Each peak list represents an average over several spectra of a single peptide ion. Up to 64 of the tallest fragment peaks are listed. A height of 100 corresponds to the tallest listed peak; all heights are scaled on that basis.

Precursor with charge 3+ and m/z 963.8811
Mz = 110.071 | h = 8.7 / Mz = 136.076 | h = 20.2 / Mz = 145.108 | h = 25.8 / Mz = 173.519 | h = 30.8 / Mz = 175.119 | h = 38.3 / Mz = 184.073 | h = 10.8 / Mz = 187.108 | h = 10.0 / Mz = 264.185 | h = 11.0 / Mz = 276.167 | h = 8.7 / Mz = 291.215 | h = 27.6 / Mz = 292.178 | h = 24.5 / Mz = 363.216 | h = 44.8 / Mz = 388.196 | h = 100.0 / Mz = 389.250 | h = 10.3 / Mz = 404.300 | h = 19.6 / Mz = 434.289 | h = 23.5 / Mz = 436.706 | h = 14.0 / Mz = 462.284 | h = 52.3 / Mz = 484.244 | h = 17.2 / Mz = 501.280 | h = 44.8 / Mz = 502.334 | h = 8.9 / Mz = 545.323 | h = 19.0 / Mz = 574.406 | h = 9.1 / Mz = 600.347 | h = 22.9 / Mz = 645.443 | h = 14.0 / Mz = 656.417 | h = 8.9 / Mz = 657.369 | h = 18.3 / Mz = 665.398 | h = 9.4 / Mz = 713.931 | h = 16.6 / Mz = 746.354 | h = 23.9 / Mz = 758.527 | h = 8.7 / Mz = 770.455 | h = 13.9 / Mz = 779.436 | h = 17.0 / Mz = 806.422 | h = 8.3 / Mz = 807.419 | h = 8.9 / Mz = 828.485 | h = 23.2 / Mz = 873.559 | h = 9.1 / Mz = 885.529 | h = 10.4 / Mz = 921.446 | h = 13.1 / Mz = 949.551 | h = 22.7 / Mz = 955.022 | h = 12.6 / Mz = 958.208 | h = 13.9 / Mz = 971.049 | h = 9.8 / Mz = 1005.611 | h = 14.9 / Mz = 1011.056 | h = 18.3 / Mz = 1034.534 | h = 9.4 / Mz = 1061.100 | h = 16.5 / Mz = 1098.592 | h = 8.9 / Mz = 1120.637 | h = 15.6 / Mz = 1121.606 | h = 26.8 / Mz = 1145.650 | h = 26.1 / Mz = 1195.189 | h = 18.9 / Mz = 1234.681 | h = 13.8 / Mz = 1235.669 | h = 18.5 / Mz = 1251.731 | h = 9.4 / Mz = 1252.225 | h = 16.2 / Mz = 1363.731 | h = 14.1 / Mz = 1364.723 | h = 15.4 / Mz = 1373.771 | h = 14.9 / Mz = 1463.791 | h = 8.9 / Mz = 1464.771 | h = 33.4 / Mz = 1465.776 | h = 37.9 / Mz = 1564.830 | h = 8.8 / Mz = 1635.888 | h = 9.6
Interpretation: (itraq4)-AGDIVGLVGLK(itraq4)DTQIGDTLSNVFLR [99%]
Modifications: an iTRAQ 4-plex tag on the N-terminus and an iTRAQ 4-plex tag on K11; Matched intensity: 42%; Bond coverage: 12 of 24; Order taken from the database: A1-D3, G9-K11, T13-Q14, G16-D17, T18-L24
Peak identities: [(388.196, "b(3)"), (501.280, "b(4)"), (175.119, "y(1)"), (1121.606, "y(10)"), (1145.650, "y(20) 2+"), (145.108, "cleaved tag"), (828.485, "b(14) 2+"), (600.347, "b(5)"), (949.551, "y(8)"), (1195.189, "y(21) 2+"), (1235.669, "y(11) isotope"), (657.369, "b(6)"), (1011.056, "y(17) 2+"), (713.931, "b(12) 2+"), (1252.225, "y(22) 2+ isotope"), (770.455, "b(7)"), (958.208, "p-NH3 3+"), (1234.681, "y(11)"), (971.049, "b(17) 2+"), (1251.731, "y(22) 2+"), (656.417, "b(11) 2+"), (1463.791, "y(13)")]

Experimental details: The sample was sourced from Plasmodium falciparum. Precursor fragmentation: HCD.